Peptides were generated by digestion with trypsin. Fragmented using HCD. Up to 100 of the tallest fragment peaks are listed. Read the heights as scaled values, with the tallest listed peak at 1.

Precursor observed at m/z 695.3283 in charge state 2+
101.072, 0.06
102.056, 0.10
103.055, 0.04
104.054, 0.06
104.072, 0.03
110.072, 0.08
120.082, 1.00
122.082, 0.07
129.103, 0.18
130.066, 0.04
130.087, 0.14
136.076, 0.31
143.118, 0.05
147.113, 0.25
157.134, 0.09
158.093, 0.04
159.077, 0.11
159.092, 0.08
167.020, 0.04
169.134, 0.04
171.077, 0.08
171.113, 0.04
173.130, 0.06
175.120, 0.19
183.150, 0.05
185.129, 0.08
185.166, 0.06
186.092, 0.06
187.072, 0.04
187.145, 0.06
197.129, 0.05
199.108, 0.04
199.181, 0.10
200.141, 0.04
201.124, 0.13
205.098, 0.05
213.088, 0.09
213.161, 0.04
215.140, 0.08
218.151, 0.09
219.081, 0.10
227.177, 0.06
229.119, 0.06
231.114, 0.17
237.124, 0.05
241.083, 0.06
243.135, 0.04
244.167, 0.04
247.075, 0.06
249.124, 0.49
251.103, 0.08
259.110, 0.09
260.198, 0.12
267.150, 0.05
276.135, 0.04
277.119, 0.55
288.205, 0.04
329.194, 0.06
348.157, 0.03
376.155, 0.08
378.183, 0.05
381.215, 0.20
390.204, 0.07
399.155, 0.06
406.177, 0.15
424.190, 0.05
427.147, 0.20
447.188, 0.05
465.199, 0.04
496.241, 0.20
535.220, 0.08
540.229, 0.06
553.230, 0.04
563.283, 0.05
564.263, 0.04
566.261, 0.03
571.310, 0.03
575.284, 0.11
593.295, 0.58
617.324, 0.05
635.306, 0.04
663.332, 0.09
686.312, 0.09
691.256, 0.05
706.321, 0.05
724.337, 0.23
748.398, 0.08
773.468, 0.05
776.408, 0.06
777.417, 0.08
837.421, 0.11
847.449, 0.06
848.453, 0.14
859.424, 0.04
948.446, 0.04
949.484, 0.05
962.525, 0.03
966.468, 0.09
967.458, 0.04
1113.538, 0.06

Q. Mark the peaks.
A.
- y1 +K, 147.11
- y2 +A, 218.15
- y3 +Y, 381.22
- y4 +N(deam), 496.24
- y5 +P, 593.30
- y6 +M, 724.34
- y7 +I, 837.42
- y8 +E, 966.47
- y9 +F, 1113.54
- b2 +EF, 277.12
- b3 +F, 424.19
- b4 +E, 553.23
- y1-H2O, 129.10
- y1-NH3, 130.09
- y2-H2O, 200.14
- y2-NH3, 201.12
- y8-H2O, 948.45
- b2-H2O, 259.11
- b3-H2O, 406.18
- b4-H2O, 535.22
- a1, 102.06
- a2, 249.12
- int. PN(deam), 213.09
- int. EI-CO, 215.14
- int. EI, 243.14
- int. PN(deam)Y, 376.16
- int. FEI, 390.20
- int. PN(deam)YA, 447.19
- Imm-M, 104.05
- Imm-F, 120.08
- Imm-Y, 136.08

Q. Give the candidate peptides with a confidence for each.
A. EFFEIMPN(deam)YAK
Probability: 0.99

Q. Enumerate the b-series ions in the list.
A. b2, b3 and b4.

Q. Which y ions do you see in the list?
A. y1, y2, y3, y4, y5, y6, y7, y8 and y9.